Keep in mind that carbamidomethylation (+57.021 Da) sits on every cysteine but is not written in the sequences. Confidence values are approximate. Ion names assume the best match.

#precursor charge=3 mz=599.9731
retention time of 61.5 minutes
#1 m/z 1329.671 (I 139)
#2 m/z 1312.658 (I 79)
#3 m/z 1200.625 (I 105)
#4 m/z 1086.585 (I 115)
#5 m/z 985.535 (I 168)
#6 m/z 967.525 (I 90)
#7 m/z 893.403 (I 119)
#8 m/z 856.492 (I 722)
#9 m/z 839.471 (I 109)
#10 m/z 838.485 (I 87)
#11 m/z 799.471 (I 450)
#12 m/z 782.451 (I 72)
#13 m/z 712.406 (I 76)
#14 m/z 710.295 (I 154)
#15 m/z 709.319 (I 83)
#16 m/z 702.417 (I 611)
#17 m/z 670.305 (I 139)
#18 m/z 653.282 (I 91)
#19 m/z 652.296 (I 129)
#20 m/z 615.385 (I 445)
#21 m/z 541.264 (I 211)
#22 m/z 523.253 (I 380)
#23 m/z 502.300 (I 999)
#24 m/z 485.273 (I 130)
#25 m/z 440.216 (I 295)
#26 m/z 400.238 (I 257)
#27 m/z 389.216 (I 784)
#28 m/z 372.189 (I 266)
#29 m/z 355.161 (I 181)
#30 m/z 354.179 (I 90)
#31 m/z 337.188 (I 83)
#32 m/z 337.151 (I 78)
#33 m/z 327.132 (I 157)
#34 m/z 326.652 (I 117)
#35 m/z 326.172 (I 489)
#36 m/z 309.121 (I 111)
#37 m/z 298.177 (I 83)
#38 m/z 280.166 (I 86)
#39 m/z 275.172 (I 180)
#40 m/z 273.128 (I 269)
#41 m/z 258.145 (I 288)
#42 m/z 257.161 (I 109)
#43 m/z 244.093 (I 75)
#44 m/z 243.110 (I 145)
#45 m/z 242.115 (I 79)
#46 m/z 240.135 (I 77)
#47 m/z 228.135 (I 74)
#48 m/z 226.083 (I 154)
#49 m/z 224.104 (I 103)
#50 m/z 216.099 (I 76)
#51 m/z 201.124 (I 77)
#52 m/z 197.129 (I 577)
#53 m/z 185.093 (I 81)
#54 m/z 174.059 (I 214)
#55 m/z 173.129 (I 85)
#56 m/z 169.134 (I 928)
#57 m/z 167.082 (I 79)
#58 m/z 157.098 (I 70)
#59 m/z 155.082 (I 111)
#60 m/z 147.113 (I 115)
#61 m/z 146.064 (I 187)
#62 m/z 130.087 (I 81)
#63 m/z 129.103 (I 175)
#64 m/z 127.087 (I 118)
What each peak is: 147.113: y1+; 275.172: y2+; 389.216: y3+; 502.300: y4+; 615.385: y5+; 702.417: y6+; 799.471: y7+; 400.238: y7++; 856.492: y8+; 985.535: y9+; 1086.585: y10+; 1200.625: y11+; 1329.671: y12+; 174.059: b1+; 273.128: b2+; 129.103: y1-H2O+; 130.087: y1-NH3+; 257.161: y2-H2O+; 258.145: y2-NH3+; 372.189: y3-NH3+; 485.273: y4-NH3+; 838.485: y8-H2O+; 839.471: y8-NH3+; 967.525: y9-H2O+; 146.064: a1+; 127.087: int GP-CO; 155.082: int GP; 157.098: int PS-CO; 167.082: int PS-H2O; 169.134: int VP-CO; 173.129: int SL-CO; 185.093: int PS; 197.129: int VP; 201.124: int SL; 216.099: int NT; 224.104: int GPS-H2O; 226.083: int EN-H2O; 228.135: int LN; 242.115: int GPS; 243.110: int NQ; 244.093: int EN; 280.166: int PSL-H2O; 298.177: int PSL; 326.172: int PVE; 440.216: int PVEN; 541.264: int PVENT; 670.305: int PVENTE
Call: [+42.0106]-MVPVENTEGPSLLNQK (confident)
Modified residues: acetylation on the N-terminus; Molecular formula: C77H128N20O27S; Calculated monoisotopic mass: 1796.8979 Da; Intensity explained: 84%; Precursor neutral mass: 1796.897 Da; Order not shown by the fragments: P3-V4

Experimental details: Sample organism: Homo sapiens. Peptides were generated by digestion with trypsin. Spectra were acquired by HCD fragmentation.